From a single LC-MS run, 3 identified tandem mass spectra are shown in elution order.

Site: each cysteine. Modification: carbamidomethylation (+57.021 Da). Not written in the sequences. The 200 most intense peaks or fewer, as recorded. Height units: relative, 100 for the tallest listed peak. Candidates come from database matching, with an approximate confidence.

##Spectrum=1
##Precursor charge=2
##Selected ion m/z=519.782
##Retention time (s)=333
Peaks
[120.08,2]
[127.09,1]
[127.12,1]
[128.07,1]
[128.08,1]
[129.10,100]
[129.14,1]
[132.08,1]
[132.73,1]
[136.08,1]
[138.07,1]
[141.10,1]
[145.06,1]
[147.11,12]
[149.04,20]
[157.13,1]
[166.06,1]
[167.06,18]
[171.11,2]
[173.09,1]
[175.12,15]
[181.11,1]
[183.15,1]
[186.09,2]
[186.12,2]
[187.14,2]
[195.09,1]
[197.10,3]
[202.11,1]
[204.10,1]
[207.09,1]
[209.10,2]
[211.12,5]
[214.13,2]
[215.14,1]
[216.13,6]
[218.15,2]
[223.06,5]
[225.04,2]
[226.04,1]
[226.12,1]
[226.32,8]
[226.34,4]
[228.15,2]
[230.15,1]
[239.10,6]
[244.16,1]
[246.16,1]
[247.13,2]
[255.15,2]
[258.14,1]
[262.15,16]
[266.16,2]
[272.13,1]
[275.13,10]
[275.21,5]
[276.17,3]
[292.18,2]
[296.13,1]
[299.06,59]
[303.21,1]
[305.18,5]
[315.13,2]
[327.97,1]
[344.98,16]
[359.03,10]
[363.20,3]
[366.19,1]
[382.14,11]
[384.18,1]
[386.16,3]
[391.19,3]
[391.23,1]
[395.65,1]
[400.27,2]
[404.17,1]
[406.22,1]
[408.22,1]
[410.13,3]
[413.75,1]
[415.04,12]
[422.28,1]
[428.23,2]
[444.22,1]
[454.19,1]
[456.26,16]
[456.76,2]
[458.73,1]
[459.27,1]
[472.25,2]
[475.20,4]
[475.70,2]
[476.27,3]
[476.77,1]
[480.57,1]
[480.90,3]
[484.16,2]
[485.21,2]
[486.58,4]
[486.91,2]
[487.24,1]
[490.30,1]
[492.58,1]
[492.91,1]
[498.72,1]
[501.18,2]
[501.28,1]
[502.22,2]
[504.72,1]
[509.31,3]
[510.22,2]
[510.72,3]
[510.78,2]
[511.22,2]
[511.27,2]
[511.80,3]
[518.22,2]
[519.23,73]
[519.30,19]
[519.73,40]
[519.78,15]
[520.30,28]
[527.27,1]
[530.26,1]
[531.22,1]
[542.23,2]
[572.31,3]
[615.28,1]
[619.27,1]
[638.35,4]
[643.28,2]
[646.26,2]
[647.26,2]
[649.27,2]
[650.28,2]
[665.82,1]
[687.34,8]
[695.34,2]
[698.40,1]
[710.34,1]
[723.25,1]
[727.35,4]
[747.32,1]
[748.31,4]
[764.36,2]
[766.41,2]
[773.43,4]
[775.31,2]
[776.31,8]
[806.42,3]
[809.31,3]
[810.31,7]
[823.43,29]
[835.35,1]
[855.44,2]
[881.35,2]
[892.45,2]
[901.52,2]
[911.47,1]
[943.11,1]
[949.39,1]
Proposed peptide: SKGQESFKK, probable
Elemental formula: C45H75N13O15 | Intensity explained: 24%
Peak assignments: imm(F) (120.08); y1-18 (129.10); y1 (147.11); b2 (216.13); y4-18^2 (246.16); b3-18 (255.15); y2 (275.21); b4-17 (384.18); y3 (422.28); y8^2 (476.27); y8^2+i (476.77); y4 (509.31); parent-18^2 (510.78); parent-17^2 (511.27); parent^2 (519.78); b5 (530.26); y5 (638.35); b7 (764.36); y6 (766.41); y7 (823.43); b8 (892.45)
Probable co-eluting peptide: ARCEEESR, charge 2, m/z 518.73; its peaks: y1 (175.12); b2 (228.15); y2 (262.15); y3 (391.19); b5 (646.26); y5 (649.27); b6 (775.31); y6 (809.31)

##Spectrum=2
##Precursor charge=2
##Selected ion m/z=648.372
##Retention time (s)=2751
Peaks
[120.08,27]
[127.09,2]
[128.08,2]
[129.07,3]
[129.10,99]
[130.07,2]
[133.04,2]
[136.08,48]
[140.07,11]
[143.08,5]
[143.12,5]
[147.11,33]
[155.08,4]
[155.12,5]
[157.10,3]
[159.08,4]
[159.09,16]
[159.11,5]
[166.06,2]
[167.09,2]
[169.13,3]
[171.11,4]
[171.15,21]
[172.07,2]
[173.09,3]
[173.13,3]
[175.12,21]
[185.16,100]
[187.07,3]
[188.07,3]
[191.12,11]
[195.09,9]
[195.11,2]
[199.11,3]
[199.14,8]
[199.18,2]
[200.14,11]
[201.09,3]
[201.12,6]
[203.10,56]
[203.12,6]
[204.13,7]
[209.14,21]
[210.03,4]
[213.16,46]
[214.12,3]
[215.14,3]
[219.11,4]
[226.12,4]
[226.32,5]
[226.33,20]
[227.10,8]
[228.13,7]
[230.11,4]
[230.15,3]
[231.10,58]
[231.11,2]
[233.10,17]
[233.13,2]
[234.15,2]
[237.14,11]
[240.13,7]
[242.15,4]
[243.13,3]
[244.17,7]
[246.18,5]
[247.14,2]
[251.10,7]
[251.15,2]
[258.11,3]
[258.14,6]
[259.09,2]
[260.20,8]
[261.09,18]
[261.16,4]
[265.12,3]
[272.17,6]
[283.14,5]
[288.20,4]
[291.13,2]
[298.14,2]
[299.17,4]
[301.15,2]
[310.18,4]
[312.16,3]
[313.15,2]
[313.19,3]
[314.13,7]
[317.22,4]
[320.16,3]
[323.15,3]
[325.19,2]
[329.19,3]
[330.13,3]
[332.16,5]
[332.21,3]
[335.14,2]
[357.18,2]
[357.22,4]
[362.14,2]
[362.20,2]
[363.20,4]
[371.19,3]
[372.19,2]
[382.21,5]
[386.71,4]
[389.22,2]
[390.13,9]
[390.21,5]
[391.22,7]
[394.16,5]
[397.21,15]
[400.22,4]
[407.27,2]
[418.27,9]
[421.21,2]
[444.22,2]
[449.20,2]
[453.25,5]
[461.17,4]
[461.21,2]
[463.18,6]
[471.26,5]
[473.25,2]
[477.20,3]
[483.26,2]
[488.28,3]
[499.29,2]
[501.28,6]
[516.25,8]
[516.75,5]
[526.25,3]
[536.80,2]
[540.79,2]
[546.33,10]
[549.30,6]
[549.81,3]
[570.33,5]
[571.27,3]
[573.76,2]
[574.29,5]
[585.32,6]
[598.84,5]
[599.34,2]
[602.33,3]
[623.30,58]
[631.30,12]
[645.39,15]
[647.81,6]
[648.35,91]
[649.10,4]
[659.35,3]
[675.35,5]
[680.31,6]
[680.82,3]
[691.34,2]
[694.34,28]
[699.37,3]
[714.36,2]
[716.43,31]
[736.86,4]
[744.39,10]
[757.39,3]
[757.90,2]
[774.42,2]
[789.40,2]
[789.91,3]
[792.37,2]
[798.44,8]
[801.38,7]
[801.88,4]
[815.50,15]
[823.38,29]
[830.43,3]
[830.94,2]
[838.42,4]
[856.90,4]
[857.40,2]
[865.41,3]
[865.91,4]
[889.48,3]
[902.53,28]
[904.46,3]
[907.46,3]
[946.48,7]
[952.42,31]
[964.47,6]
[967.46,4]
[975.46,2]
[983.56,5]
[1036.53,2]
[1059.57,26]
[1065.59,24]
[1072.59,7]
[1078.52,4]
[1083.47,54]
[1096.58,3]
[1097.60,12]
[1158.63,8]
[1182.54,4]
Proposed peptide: VVNGKVEYFLK, probable
Elemental formula: C62H98N14O16 | Intensity explained: 17%
Peak assignments: imm(F) (120.08); y1-18 (129.10); imm(Y) (136.08); y1 (147.11); a2 (171.15); b2 (199.14); y2 (260.20); b3 (313.19); y3 (407.27); y9-17^2 (540.79); y9^2 (549.30); y9^2+i (549.81); y4 (570.33); y10^2 (598.84); y10^2+i (599.34); y5 (699.37); y6 (798.44); b8 (889.48); y8 (983.56); y9 (1097.60)

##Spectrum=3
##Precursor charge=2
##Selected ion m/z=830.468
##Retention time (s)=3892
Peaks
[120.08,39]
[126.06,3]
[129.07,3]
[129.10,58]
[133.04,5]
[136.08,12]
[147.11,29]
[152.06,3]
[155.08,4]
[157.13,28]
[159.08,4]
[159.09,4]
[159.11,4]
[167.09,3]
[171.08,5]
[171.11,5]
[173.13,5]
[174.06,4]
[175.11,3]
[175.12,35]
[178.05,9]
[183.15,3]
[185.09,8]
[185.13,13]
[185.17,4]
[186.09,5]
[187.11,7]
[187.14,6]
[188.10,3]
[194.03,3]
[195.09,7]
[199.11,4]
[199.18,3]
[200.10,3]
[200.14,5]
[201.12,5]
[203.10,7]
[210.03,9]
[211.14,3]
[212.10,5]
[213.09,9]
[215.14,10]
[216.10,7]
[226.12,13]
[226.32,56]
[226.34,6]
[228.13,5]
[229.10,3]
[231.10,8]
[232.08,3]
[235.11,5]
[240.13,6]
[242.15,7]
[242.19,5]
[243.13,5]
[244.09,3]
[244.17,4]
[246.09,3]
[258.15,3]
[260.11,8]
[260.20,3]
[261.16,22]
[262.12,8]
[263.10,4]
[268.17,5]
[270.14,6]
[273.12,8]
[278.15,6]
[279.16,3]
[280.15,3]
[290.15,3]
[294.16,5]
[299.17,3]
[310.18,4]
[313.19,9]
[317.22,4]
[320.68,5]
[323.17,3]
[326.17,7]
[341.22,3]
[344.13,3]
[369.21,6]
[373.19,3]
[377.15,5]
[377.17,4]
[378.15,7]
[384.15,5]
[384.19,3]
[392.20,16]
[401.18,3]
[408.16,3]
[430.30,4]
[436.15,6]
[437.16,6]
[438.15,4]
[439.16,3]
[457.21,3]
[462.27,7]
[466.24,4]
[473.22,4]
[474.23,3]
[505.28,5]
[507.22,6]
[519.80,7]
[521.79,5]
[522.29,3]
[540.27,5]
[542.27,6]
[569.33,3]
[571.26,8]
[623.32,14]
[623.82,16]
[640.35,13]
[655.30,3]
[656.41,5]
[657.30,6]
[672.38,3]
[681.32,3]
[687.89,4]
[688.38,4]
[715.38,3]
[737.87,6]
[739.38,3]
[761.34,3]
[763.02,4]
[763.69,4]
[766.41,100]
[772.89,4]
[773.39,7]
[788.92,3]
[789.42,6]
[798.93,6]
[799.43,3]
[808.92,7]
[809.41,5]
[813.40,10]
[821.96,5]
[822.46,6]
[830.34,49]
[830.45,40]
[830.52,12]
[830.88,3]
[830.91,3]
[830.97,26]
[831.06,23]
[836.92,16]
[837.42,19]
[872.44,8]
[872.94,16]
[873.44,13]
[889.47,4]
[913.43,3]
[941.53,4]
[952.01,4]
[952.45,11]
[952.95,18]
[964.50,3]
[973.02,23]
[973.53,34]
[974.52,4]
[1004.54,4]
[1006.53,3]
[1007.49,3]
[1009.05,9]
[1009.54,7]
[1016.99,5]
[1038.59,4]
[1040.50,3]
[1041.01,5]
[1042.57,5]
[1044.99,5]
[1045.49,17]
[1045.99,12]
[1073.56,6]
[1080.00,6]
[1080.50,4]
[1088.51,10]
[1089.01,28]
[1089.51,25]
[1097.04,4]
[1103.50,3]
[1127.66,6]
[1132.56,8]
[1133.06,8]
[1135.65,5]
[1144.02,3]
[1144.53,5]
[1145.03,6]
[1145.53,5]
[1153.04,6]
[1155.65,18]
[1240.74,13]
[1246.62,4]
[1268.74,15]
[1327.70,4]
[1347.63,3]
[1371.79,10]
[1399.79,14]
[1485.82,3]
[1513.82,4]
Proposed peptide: VSVTIRPGMTLLMNK, probable
Elemental formula: C72H130N20O20S2 | Intensity explained: 16% | Taxon: Rattus norvegicus
Peak assignments: y1-18 (129.10); y1 (147.11); a2 (159.11); b2 (187.11); y2 (261.16); b3-18 (268.17); b4-18 (369.21); y3 (392.20); y4 (505.28); b10^2 (521.79); b10^2+i (522.29); b11-18^2 (569.33); b6 (656.41); y12^2 (687.89); parent-17^2 (821.96); parent-17^2+i (822.46); y8-18 (889.47); b10 (1042.57); a11 (1127.66); b11 (1155.65); a12 (1240.74); b12 (1268.74); a13 (1371.79); b13 (1399.79); b14 (1513.82)

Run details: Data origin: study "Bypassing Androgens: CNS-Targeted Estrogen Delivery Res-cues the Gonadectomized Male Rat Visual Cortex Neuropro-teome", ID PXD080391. The biological material was derived from Rattus norvegicus. The study asks how androgen deprivation by orchiectomy changes the visual cortex proteome of male Brown Norway rats. It also tests whether brain-targeted estradiol delivery from DHED prodrug eye drops reverses these changes. The discovery comparison is intact (naive) versus orchiectomized rats, n=5 each; a second set compares orchiectomized rats given DHED or vehicle eye drops for 21 days. Conditions of this sample: strain: Brown Norway; material: visual cortex. The digestion used trypsin. MS/MS acquired on Orbitrap Exploris 480.